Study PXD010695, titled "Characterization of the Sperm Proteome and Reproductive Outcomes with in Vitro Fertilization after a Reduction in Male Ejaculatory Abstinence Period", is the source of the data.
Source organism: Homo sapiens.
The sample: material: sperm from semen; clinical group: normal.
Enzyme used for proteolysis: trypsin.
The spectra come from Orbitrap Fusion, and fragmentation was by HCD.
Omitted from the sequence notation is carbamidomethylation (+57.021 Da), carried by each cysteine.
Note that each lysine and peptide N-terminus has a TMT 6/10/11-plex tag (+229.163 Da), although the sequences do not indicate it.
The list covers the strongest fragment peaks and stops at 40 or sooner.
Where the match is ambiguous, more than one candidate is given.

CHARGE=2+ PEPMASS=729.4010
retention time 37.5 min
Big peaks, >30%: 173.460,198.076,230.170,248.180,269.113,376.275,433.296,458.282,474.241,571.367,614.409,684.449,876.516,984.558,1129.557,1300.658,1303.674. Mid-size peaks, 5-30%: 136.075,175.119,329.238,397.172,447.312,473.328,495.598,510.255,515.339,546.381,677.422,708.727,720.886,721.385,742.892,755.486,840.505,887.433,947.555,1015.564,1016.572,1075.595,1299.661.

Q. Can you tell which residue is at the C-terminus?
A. R, that is, arginine.

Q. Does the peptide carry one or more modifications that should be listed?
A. No modification to report.

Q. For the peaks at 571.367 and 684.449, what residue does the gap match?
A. The spacing comes out at 113.082. That corresponds to leucine or isoleucine (L/I), residue mass 113.084.

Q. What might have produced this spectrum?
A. VEIIANDQGNR (secure)

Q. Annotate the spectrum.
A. 175.119 is y_1; 474.241 is y_4; 887.433 is y_8; 1129.557 is y_10; 329.238 is b_1; 458.282 is b_2; 571.367 is b_3; 684.449 is b_4; 755.486 is b_5; 984.558 is b_7; 720.886 is precursor-NH3²⁺; 230.170 is cleaved tag; 721.385 is precursor-NH3²⁺ 13C